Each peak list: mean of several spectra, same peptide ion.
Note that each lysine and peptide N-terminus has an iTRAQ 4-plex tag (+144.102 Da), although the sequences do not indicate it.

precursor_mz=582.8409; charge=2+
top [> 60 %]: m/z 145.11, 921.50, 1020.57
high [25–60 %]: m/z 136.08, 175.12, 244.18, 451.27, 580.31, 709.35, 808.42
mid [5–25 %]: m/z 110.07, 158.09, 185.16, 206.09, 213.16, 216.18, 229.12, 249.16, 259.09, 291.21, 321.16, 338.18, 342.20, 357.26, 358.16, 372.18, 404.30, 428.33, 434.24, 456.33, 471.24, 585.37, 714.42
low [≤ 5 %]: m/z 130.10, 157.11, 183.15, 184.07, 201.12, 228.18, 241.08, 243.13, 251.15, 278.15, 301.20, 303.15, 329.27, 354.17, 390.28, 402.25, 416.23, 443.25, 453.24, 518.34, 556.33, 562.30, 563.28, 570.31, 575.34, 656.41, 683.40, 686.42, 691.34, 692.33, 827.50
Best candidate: VLVEELYR 99%
Mods: only the fixed ones | Elemental formula: C51[13C]3H89N12[15N]O15 | Order not fixed by the main ion series: none
Assigned peaks: 921.50 = y7, 145.11 = cleaved tag, 175.12 = y1, 808.42 = y6, 709.35 = y5, 136.08 = imm Y, 580.31 = y4, 244.18 = b1, 451.27 = y3, 714.42 = b5, 216.18 = a1, 321.16 = y2-NH3, 357.26 = b2, 358.16 = int. VEE, 456.33 = b3, 585.37 = b4, 471.24 = int. LVEE, 213.16 = int. LV, 158.09 = y1-NH3, 259.09 = int. EE, 338.18 = y2, 185.16 = int. LV-CO, 434.24 = y3-NH3, 229.12 = int. VE, 372.18 = int. EEL, 342.20 = int. LVE, 428.33 = a3, 827.50 = b6, 354.17 = int. EEL-H2O, 201.12 = int. VE-CO, 243.13 = int. EL, 241.08 = int. EE-H2O, 691.34 = y5-H2O, 563.28 = y4-NH3, 157.11 = y1-H2O, 562.30 = y4-H2O, 329.27 = a2, 692.33 = y5-NH3, 686.42 = a5

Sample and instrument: The specimen is from Plasmodium falciparum. Fragmented by HCD.